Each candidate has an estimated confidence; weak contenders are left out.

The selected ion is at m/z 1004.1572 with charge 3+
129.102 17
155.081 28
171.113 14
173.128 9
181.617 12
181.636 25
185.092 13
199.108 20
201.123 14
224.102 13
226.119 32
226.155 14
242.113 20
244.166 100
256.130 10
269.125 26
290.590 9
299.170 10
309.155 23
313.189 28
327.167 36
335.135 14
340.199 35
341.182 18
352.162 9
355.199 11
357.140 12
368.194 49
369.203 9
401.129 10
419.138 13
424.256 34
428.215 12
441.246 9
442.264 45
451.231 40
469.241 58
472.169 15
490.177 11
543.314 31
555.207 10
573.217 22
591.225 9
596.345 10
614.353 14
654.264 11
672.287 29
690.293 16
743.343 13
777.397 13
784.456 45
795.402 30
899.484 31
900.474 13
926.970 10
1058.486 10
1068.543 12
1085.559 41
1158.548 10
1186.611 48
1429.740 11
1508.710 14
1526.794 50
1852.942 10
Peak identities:
| m/z | ion |
|---|---|
| 129.102 | y1-H2O |
| 155.081 | internal PG |
| 171.113 | internal GL |
| 173.128 | a2 |
| 185.092 | internal PS |
| 199.108 | internal TP |
| 201.123 | b2 |
| 224.102 | internal PSG-H2O |
| 226.119 | internal PGA |
| 226.155 | y2-H2O |
| 242.113 | internal PSG |
| 244.166 | y2 |
| 256.130 | internal TPG |
| 269.125 | internal PGGG |
| 299.170 | y6-NH3 2+ |
| 327.167 | internal ATPG |
| 341.182 | internal PSGV |
| 355.199 | internal GVTP |
| 368.194 | internal PGGGV |
| 419.138 | internal TDSD |
| 424.256 | y4-H2O |
| 441.246 | y9-H2O 2+ |
| 442.264 | y4 |
| 469.241 | internal PGGGVT |
| 543.314 | y5 |
| 596.345 | y6-H2O |
| 614.353 | y6 |
| 672.287 | b7-H2O |
| 690.293 | b7 |
| 784.456 | y8 |
| 899.484 | y9 |
| 926.970 | y19 2+ |
| 1068.543 | y10-NH3 |
| 1085.559 | y10 |
| 1158.548 | b13 |
| 1186.611 | y11 |
| 1429.740 | y14 |
| 1526.794 | y15 |
| 1852.942 | y19 |
Proposed peptide: VTDSDATPGGGVTPGATPSGVTWDGLATPTPK
Reliability: probable
Close rivals: none close
PTMs: none
Elemental formula: C130H204N34O48
Error: -2.3 ppm
Bond coverage: 13 of 31
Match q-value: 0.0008
Observed mass: 3009.450 Da

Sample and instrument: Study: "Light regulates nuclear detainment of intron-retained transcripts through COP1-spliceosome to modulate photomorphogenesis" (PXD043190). Taxonomy: Arabidopsis thaliana. Sample conditions: genotype: DCS3 overexpression (HA tag); treatment: immunoprecipitation bait DCS3 (HA tag). Proteins were proteolysed with trypsin. Peptides were fragmented with HCD and the spectra were recorded on Orbitrap Fusion.